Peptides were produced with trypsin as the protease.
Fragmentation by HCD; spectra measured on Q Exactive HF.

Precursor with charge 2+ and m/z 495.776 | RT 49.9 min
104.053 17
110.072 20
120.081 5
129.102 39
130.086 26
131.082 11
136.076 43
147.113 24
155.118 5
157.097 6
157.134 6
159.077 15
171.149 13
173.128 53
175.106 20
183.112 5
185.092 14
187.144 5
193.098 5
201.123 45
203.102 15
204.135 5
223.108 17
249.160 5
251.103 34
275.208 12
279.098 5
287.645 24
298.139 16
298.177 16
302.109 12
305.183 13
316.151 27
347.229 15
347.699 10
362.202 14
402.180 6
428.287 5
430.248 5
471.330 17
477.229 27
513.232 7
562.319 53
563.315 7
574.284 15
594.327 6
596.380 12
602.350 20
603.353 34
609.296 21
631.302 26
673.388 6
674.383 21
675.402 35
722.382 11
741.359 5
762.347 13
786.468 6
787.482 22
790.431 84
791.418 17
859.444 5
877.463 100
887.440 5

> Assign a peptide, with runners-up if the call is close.
LSDISQSLK [99%]

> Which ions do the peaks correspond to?
y8: 877.46
y7: 790.43
y5: 562.32
a2: 173.13
b2: 201.12
y1-H2O: 129.10
y6: 675.40
b3: 316.15
y1-NH3: 130.09
y1: 147.11
b3-H2O: 298.14
y3: 347.23
b2-H2O: 183.11
y8-H2O: 859.44
Probably co-isolated: TTLAPLSSAK, charge 2, m/z 494.79; its peaks: b2 203.10, y3 305.18, y6 602.35, y7 673.39, y8 786.47